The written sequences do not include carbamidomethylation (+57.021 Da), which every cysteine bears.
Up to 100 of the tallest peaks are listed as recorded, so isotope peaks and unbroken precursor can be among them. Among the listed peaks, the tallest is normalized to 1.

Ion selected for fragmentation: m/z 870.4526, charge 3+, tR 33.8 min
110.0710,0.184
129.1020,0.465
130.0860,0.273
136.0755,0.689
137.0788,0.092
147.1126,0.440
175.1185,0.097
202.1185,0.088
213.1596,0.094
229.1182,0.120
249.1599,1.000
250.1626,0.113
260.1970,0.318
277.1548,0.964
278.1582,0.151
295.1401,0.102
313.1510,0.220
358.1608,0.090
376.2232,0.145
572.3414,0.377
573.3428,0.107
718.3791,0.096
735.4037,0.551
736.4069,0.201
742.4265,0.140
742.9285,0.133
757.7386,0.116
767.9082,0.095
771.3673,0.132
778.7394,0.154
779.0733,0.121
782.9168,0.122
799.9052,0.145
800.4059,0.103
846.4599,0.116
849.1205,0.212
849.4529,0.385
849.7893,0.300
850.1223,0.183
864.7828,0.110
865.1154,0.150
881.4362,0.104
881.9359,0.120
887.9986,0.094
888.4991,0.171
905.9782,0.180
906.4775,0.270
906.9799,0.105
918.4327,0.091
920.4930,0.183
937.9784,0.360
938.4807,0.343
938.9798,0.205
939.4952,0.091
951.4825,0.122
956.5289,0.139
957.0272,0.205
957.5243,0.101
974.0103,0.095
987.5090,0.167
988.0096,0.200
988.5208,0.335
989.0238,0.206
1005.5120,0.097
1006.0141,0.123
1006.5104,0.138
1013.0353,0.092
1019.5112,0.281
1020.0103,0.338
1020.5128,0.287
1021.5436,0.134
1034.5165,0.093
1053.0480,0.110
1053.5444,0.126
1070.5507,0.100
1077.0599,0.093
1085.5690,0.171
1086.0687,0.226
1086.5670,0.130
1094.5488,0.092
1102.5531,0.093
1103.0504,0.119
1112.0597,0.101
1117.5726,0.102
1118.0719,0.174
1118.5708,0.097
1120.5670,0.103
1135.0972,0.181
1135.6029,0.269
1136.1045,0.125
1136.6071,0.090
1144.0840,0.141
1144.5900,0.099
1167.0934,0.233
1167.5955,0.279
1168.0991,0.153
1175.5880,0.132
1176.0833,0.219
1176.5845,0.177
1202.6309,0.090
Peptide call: YLVEEHFKRPVIM(ox)TDYPSQIK
Confidence: very high, 99%
PTMs: oxidation on M13
Calculated monoisotopic mass: 2608.3359 Da
Mass error: +0.0 ppm
Matched intensity: 77%
Protein's organism: Prevotella intermedia
Precursor neutral mass: 2608.336 Da
What each peak is:
y1: 147.11
y2: 260.20
y5: 572.34
y6: 735.40
y8: 951.48
y14(2+): 846.46
y16(2+): 988.52
y17(2+): 1053.05
y18(2+): 1117.57
y19(2+): 1167.09
b2: 277.15
b3: 376.22
b6: 771.37
b7: 918.43
b9: 1202.63
b15(2+): 937.98
b16(2+): 1019.51
b19(2+): 1175.59
y1-H2O: 129.10
y1-NH3: 130.09
y6-NH3: 718.38
y9-CH4SO: 1034.52
y16-CH4SO(2+): 956.53
y18-CH4SO(2+): 1085.57
y19-CH4SO(2+): 1135.10
b18-H2O(2+): 1102.55
a2: 249.16
parent-CH4SO(3+): 849.12
parent-NH3(3+): 864.78
internal LV: 213.16
internal VE: 229.12
internal PSQ-H2O: 295.14
internal PSQ: 313.15
internal VEE: 358.16
imm. H: 110.07
imm. Y: 136.08
imm. Y M+1: 137.08
a2 M+1: 250.16
b2 M+1: 278.16
y5 M+1: 573.34
y6 M+1: 736.41
parent-CH4SO(3+) M+1: 849.45
parent-CH4SO(3+) M+2: 849.79
parent-CH4SO(3+) M+3: 850.12
parent-NH3(3+) M+1: 865.12
b15(2+) M+1: 938.48
b15(2+) M+2: 938.98
y16-CH4SO(2+) M+1: 957.03
y16-CH4SO(2+) M+2: 957.52
y16(2+) M+1: 989.02
b16(2+) M+1: 1020.01
b16(2+) M+2: 1020.51
y17(2+) M+1: 1053.54
y18-CH4SO(2+) M+1: 1086.07
y18-CH4SO(2+) M+2: 1086.57
b18-H2O(2+) M+1: 1103.05
y18(2+) M+1: 1118.07
y18(2+) M+2: 1118.57
y19-CH4SO(2+) M+1: 1135.60
y19-CH4SO(2+) M+2: 1136.10
y19-CH4SO(2+) M+3: 1136.61
y19(2+) M+1: 1167.60
y19(2+) M+2: 1168.10
b19(2+) M+1: 1176.08
b19(2+) M+2: 1176.58

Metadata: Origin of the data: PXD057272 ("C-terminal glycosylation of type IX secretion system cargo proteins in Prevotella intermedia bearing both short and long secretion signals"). Sample source (organism): Prevotella intermedia ATCC 25611 = DSM 20706. Conditions of this sample: strain: ATCC 25611; medium: brain-heart infusion and tryptic soy broth with hemin, vitamin K and cysteine; time: 24 h growth. Protein cleavage by trypsin. MS used: Orbitrap Fusion Lumos.